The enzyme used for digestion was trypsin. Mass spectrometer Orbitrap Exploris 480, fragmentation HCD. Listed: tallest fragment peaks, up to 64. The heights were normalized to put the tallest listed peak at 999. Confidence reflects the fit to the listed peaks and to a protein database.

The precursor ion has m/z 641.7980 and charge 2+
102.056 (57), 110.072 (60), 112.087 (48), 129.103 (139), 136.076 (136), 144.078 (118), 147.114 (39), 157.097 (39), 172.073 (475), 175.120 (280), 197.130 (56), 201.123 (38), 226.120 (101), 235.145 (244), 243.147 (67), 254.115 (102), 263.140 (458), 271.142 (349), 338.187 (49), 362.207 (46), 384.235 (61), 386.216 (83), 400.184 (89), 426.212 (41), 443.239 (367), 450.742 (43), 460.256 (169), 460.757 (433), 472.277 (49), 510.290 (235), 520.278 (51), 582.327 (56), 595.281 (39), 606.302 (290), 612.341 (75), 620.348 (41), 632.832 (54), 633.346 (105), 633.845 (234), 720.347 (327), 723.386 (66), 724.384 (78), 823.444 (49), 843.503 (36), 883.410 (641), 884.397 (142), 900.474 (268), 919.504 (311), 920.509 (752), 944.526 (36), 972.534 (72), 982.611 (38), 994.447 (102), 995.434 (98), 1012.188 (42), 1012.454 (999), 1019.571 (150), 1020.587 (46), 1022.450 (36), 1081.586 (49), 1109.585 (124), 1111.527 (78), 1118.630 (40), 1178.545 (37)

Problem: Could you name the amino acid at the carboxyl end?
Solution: R (arginine).

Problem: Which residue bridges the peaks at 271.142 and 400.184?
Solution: The spacing comes out at 129.042. That corresponds to glutamate (E), residue mass 129.043.

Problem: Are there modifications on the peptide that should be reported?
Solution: Modifications to report: none.

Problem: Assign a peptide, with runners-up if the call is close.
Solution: NGVEYNYGPNR
Reliability: 0.99

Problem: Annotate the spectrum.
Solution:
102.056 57 E immonium
110.072 60 unknown
112.087 48 R-NH3 immonium
129.103 139 int GV-CO
136.076 136 Y immonium
144.078 118 a2
147.114 39 unknown
157.097 39 int GV
172.073 475 b2
175.120 280 y1
197.130 56 unknown
201.123 38 unknown
226.120 101 unknown
235.145 244 unknown
243.147 67 a3
254.115 102 b3-NH3
263.140 458 unknown
271.142 349 b3
338.187 49 unknown
362.207 46 unknown
384.235 61 unknown
386.216 83 y3
400.184 89 b4
426.212 41 y4-NH3
443.239 367 y4
450.742 43 unknown
460.256 169 unknown
460.757 433 unknown
472.277 49 unknown
510.290 235 unknown
520.278 51 unknown
582.327 56 unknown
595.281 39 unknown
606.302 290 y5
612.341 75 unknown
620.348 41 unknown
632.832 54 unknown
633.346 105 unknown
633.845 234 unknown
720.347 327 y6
723.386 66 unknown
724.384 78 unknown
823.444 49 unknown
843.503 36 unknown
883.410 641 y7
884.397 142 unknown
900.474 268 unknown
919.504 311 unknown
920.509 752 unknown
944.526 36 unknown
972.534 72 unknown
982.611 38 unknown
994.447 102 y8-H2O
995.434 98 y8-NH3
1012.188 42 unknown
1012.454 999 y8
1019.571 150 unknown
1020.587 46 unknown
1022.450 36 unknown
1081.586 49 unknown
1109.585 124 unknown
1111.527 78 y9
1118.630 40 unknown
1178.545 37 unknown

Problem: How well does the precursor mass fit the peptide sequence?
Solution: The mass error is +5.9 ppm, as the calculated m/z is 641.7942.

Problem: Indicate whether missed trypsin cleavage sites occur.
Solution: No.